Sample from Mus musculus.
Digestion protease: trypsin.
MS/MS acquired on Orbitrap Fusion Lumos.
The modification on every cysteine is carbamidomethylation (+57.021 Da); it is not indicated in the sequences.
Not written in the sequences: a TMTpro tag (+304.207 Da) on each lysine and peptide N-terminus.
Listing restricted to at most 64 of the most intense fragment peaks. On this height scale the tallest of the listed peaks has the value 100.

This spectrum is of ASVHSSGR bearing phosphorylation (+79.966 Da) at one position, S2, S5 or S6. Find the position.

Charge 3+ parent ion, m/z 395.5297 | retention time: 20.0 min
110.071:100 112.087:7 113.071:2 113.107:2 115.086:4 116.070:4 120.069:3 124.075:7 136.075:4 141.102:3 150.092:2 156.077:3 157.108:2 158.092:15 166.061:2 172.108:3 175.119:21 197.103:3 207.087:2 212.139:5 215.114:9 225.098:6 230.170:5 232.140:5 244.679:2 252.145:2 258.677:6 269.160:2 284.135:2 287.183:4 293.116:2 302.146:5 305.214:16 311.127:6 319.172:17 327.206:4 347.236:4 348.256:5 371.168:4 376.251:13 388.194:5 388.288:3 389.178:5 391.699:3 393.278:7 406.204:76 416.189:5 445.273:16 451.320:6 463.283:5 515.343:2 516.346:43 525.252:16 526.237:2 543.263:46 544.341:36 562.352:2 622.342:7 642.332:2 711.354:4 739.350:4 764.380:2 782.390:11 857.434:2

The modification is on S2: AS(ph)VHSSGR. The fragment evidence, y4+ at 406.204, y5+ at 543.263 and y6+ at 642.332, agrees with S2 but not with S5. Checked against y3+ at 319.172, y4+ at 406.204 and y5+ at 543.263: S2 fits, no fit for S6.

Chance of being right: 0.99
Ion assignments: y1+ at 175.119, y2+ at 232.140, y3+ at 319.172, y4+ at 406.204, y5+ at 543.263, y6+ at 642.332, b1+ at 376.251, y1-H2O+ at 157.108, y1-NH3+ at 158.092, y2-NH3+ at 215.114, y3-NH3+ at 302.146, y4-H2O+ at 388.194, y4-NH3+ at 389.178, y5-H2O+ at 525.252, y5-NH3+ at 526.237, y7-H3PO4+ at 711.354, b2-H3PO4+ at 445.273, b3-H3PO4+ at 544.341, a1+ at 348.256, int(HS-CO) at 197.103, int(HS-H2O) at 207.087, int(HS) at 225.098, imm. H at 110.071, imm. R-NH3 at 112.087, whole tag at 305.214